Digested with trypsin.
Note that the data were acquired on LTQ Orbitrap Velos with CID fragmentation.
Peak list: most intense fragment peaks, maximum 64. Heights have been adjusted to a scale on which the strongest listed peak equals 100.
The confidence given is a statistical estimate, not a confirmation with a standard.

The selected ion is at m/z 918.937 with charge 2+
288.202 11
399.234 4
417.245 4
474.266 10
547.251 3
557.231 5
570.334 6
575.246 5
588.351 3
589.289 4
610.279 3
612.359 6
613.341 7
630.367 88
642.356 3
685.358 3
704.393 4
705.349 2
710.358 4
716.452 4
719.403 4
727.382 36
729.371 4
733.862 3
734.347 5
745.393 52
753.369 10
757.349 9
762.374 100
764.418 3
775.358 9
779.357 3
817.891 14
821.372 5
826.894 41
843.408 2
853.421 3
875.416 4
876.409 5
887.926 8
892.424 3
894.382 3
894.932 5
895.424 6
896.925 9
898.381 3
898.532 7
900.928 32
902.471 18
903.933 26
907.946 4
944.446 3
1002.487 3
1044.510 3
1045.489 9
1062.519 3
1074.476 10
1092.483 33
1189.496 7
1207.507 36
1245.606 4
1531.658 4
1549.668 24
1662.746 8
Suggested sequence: SPEGGFSITTDDGREIR
Match probability: 99%
PTMs: none
Elemental formula: C76H121N23O30
Monoisotopic mass: 1835.8650 Da
Neutral mass: 1835.859 Da
Order not fixed by the main ion series: S7-I8, T10-D11, G13-R14
Matched peaks:
288.202 11 y2
399.234 4 y3-H2O
417.245 4 y3
474.266 10 unassigned
547.251 3 a6
557.231 5 b6-H2O
570.334 6 unassigned
575.246 5 b6
588.351 3 unassigned
589.289 4 unassigned
610.279 3 unassigned
612.359 6 y5-H2O
613.341 7 y5-NH3
630.367 88 y5
642.356 3 unassigned
685.358 3 unassigned
704.393 4 unassigned
705.349 2 y12(2+)
710.358 4 unassigned
716.452 4 unassigned
719.403 4 unassigned
727.382 36 y6-H2O
729.371 4 unassigned
733.862 3 y13(2+)
734.347 5 unassigned
745.393 52 y6
753.369 10 y14-H2O(2+)
757.349 9 b8-H2O
762.374 100 y14(2+)
764.418 3 unassigned
775.358 9 b8
779.357 3 unassigned
817.891 14 y15-H2O(2+)
821.372 5 unassigned
826.894 41 y15(2+)
843.408 2 unassigned
853.421 3 unassigned
875.416 4 y16(2+)
876.409 5 b9
887.926 8 unassigned
892.424 3 unassigned
894.382 3 unassigned
894.932 5 unassigned
895.424 6 unassigned
896.925 9 unassigned
898.381 3 unassigned
898.532 7 unassigned
900.928 32 unassigned
902.471 18 unassigned
903.933 26 unassigned
907.946 4 unassigned
944.446 3 y8-NH3
1002.487 3 unassigned
1044.510 3 y9-H2O
1045.489 9 y9-NH3
1062.519 3 y9
1074.476 10 b11-H2O
1092.483 33 b11
1189.496 7 b12-H2O
1207.507 36 b12
1245.606 4 y11-NH3
1531.658 4 b15-H2O
1549.668 24 b15
1662.746 8 b16